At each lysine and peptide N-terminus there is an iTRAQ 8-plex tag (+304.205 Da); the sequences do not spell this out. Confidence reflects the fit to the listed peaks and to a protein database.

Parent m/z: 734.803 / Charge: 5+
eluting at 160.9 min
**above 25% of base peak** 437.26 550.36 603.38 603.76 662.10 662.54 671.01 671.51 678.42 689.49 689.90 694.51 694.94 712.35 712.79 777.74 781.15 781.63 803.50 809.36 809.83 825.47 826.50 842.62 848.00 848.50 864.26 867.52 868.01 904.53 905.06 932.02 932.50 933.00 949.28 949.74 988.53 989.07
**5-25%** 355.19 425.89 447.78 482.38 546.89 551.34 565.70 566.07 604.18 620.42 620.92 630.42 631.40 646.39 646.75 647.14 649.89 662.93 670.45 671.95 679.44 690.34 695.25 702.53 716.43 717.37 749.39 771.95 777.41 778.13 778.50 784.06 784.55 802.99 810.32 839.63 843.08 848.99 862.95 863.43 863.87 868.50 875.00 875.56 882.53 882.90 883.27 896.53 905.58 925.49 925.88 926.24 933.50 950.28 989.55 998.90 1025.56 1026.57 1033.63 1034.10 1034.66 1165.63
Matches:
#1 IKIEFTPEQIEEFKEAFQLFDR (secure, 99%)
Molecular formula: C150[13C]21H265N38[15N]3O47
Monoisotopic mass: 3669.0222 Da
Bonds covered: 13 of 21
Protein: Myosin light chain 3 (Myl3, P16409)
Order taken from the database: I1-K2, I3-T6, P7-E8, F13-K14, F20-R22
Fragment annotation: 848.00 [b9++], 671.01 [b6++], 825.47 [y6+], 932.02 [y12++], 678.42 [y5+], 550.36 [y4+], 988.53 [y13++], 437.26 [y3+], 867.52 [y11++], 826.50 [y6+ M+1], 1033.63 [b12++], 784.06 [b8++], 1025.56 [y8+], 679.44 [y5+ M+1], 1026.57 [y8+ M+1], 896.53 [y7+], 1165.63 [y16++], 551.34 [y4+ M+1], 425.89 [b2++]

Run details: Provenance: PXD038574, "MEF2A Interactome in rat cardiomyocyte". Sample organism: Rattus norvegicus. Experimental condition: strain: Sprague Dawley; material: primary neonatal cardiomyocytes; treatment: anti-Flag immunoprecipitation; medium: DMEM/F12 with 10% fetal bovine serum; mixed conditions: 3 Flag-MEF2A transfected and 3 non-transfected control IPs. Proteins were digested with trypsin. Which instrument and fragmentation? Orbitrap Fusion and CID. Fragment m/z values are accurate only to about 0.5.